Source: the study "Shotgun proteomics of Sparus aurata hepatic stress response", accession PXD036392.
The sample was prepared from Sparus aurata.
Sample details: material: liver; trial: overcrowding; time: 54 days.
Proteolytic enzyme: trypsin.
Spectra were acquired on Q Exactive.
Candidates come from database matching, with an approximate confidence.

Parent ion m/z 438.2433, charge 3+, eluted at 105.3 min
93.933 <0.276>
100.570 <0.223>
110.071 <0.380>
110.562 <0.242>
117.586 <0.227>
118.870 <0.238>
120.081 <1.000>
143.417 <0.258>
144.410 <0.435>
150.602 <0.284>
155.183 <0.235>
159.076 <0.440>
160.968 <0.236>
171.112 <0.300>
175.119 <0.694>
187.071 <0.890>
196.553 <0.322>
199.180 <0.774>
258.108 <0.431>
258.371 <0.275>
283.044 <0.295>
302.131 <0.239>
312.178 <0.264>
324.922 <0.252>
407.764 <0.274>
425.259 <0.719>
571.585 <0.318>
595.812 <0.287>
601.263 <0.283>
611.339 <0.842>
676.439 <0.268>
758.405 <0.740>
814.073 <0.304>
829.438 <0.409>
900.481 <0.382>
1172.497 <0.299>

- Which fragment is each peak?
  175.119 is y1, 312.178 is y2, 425.259 is y3, 611.339 is y4, 758.405 is y5, 829.438 is y6, 900.481 is y7, 199.180 is a2, 159.076 is int GE-CO, 171.112 is int LG, 187.071 is int GE, 258.108 is int GEA, 110.071 is immonium H, 120.081 is immonium F

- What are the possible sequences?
  LLGEAAFWLHR
Reliability: 0.98
Alternative assignments: nothing close

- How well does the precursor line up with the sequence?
  We calculate m/z 438.2435, so the error is -0.5 ppm.